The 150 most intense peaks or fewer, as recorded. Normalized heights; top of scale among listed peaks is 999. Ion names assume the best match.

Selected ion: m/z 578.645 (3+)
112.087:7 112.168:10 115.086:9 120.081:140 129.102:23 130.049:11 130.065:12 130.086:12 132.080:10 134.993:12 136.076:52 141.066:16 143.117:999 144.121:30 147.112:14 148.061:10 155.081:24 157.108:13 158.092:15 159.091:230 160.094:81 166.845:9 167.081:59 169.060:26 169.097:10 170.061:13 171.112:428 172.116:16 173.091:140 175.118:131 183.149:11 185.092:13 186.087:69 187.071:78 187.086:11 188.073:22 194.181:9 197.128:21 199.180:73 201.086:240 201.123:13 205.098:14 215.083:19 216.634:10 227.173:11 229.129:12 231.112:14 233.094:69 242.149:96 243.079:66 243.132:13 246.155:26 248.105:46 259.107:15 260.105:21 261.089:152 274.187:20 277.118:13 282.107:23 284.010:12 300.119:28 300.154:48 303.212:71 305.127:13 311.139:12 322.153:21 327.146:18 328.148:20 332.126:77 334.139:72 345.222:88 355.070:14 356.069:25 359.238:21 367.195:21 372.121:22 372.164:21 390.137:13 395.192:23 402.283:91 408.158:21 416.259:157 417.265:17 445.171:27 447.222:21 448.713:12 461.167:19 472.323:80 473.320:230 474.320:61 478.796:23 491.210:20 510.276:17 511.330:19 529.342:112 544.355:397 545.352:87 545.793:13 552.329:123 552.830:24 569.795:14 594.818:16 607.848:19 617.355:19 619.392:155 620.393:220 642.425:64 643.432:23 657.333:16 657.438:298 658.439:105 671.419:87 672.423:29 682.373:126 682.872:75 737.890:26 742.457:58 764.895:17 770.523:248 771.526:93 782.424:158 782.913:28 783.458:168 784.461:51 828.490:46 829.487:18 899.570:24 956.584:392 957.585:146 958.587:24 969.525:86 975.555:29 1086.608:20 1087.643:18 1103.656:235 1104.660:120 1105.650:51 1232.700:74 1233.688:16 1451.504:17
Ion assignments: 147.112 (y1 +K), 303.212 (y2 +R), 402.283 (y3 +V), 473.320 (y4 +A), 544.355 (y5 +A), 657.438 (y6 +L), 770.523 (y7 +L), 899.570 (y8 +E), 956.584 (y9 +G), 478.796 (y9 2+), 1103.656 (y10 +F), 552.329 (y10 2+), 1232.700 (y11 +Q[+0.9840]), 682.373 (y12 2+ +M), 171.112 (b2 +AV), 242.149 (b3 +A), 129.102 (y1-H2O), 130.086 (y1-NH3), 607.848 (y11-H2O 2+), 737.890 (y13-H2O 2+), 143.117 (a2), 169.060 (int(GE-H2O)), 173.091 (int(AE-CO)), 187.071 (int(GE)), 199.180 (int(LL-CO)), 201.086 (int(AE)), 205.098 (int(FG)), 227.173 (int(LL)), 233.094 (int(EM-CO)), 243.079 (int(EM-H2O)), 243.132 (int(EL)), 261.089 (int(EM)), 277.118 (int(Q[+0.9840]F)), 300.154 (int(VAE)), 332.126 (int(AEM)), 334.139 (int(Q[+0.9840]FG)), 408.158 (int(MQ[+0.9840]F)), 447.222 (int(FGEL)), 461.167 (int(AEMQ[+0.9840])), 112.087 (imm(R-NH3)), 120.081 (imm(F)), 144.121 (a2 iso1), 172.116 (b2 iso1), 188.073 (int(GE) iso1), 474.320 (y4 iso1), 552.830 (y10 2+ iso1), 658.439 (y6 iso1), 682.872 (y12 2+ iso1), 771.526 (y7 iso1), 957.585 (y9 iso1), 958.587 (y9 iso2), 1104.660 (y10 iso1)
Interpretation: AVAEMQ[+0.9840]FGELLAAVRK 0.99
Modifications: deamidation on Q6 | Explained intensity: 63% | Backbone bonds with an ion: 14 of 15 | Protein match: Tripartite motif-containing protein 16 (TRIM16, O95361) | Organism: Homo sapiens

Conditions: Derived from Homo sapiens. Digest: trypsin. Fragment ions were generated by HCD.